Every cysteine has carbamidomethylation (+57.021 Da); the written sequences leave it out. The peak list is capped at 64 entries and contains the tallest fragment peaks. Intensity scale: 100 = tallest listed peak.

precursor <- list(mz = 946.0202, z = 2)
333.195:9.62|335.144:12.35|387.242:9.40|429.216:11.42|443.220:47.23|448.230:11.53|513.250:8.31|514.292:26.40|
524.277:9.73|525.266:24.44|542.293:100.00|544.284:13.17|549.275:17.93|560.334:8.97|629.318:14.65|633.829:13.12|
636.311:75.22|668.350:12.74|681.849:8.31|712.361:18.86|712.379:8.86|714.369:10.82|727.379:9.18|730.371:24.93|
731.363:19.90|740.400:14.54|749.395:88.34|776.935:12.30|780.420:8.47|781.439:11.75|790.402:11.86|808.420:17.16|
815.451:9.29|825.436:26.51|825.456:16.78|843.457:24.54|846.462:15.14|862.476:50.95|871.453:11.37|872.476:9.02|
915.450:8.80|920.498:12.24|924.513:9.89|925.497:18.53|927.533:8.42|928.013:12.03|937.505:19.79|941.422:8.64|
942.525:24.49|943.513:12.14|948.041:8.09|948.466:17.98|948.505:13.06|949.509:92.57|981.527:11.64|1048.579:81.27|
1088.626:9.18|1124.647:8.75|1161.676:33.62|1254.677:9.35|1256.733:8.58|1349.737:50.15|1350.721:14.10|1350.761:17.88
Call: LSNQVSTIVSLLSTLCR
Reliability: confident
Mods: only the fixed ones; Monoisotopic mass: 1890.0244 Da; Mass error: +0.7 ppm; Intensity explained: 67%; Bonds covered: 12 of 16; Species: Homo sapiens; Observed mass: 1890.026 Da
Explained peaks:
333.195:9.62 <?>|335.144:12.35 <y2>|387.242:9.40 <?>|429.216:11.42 <?>|443.220:47.23 <b4>|448.230:11.53 <y3>|513.250:8.31 <?>|514.292:26.40 <a5>|
524.277:9.73 <b5-H2O>|525.266:24.44 <b5-NH3>|542.293:100.00 <b5>|544.284:13.17 <?>|549.275:17.93 <y4>|560.334:8.97 <?>|629.318:14.65 <b6>|633.829:13.12 <?>|
636.311:75.22 <y5>|668.350:12.74 <?>|681.849:8.31 <?>|712.361:18.86 <b7-H2O>|712.379:8.86 <?>|714.369:10.82 <?>|727.379:9.18 <?>|730.371:24.93 <b7>|
731.363:19.90 <?>|740.400:14.54 <?>|749.395:88.34 <y6>|776.935:12.30 <?>|780.420:8.47 <y14-NH3 2+>|781.439:11.75 <?>|790.402:11.86 <?>|808.420:17.16 <?>|
815.451:9.29 <?>|825.436:26.51 <?>|825.456:16.78 <b8-H2O>|843.457:24.54 <b8>|846.462:15.14 <?>|862.476:50.95 <y7>|871.453:11.37 <?>|872.476:9.02 <?>|
915.450:8.80 <?>|920.498:12.24 <?>|924.513:9.89 <b9-H2O>|925.497:18.53 <b9-NH3>|927.533:8.42 <?>|928.013:12.03 <?>|937.505:19.79 <prec-NH3 2+>|941.422:8.64 <?>|
942.525:24.49 <b9>|943.513:12.14 <?>|948.041:8.09 <?>|948.466:17.98 <?>|948.505:13.06 <?>|949.509:92.57 <y8>|981.527:11.64 <?>|1048.579:81.27 <y9>|
1088.626:9.18 <?>|1124.647:8.75 <b11-H2O>|1161.676:33.62 <y10>|1254.677:9.35 <?>|1256.733:8.58 <?>|1349.737:50.15 <y12>|1350.721:14.10 <?>|1350.761:17.88 <?>

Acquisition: The sample was sourced from Homo sapiens. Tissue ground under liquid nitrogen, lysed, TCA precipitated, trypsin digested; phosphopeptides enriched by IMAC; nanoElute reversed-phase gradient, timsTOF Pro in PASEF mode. Peptides were generated by digestion with trypsin.